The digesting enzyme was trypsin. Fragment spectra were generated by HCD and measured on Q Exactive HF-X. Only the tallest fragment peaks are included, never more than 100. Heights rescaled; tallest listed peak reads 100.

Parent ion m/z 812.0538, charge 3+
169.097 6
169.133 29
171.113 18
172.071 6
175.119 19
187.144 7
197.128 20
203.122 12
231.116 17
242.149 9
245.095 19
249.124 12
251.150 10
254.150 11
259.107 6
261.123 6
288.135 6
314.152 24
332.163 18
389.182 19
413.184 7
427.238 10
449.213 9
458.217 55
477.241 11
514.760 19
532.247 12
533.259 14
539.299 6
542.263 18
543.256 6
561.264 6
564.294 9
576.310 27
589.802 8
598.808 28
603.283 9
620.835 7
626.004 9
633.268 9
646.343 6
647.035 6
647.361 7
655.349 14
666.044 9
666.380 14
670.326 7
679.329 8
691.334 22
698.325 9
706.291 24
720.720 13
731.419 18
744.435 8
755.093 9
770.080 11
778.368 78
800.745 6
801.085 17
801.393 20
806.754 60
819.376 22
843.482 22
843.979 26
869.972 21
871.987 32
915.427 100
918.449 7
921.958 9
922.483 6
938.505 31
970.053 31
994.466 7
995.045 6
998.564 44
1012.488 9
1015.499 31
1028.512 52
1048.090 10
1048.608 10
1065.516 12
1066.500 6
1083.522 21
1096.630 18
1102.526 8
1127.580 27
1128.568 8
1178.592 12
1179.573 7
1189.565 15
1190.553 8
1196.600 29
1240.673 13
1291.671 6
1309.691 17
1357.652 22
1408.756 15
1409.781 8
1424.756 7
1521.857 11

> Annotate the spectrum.
175.119 [y1], 532.247 [y5], 603.283 [y6], 706.291 [y7], 819.376 [y8], 918.449 [y9], 1015.499 [y10], 1102.526 [y11], 1189.565 [y12], 1357.652 [y14], 679.329 [y14^2+], 231.116 [b2], 332.163 [b3], 543.256 [y11-NH3^2+], 670.326 [y14-H2O^2+], 314.152 [b3-H2O], 427.238 [b4-H2O], 203.122 [a2]

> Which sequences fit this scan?
VMTIPYQPM[+15.9949]PASSPVICAGGQDR
Confidence in the match: very high, 99%
Probable co-eluting peptide: EFGNLHNTVALLVLHSDVSSQR/3 at m/z 812.76, with 477.241 [y4], 561.264 [b5], 576.310 [y5], 691.334 [y6], 698.325 [b6], 778.368 [y7], 915.427 [y8], 1012.488 [b9], 1028.512 [y9], 1083.522 [b10], 1127.580 [y10], 1196.600 [b11], 1309.691 [b12], 1408.756 [b13]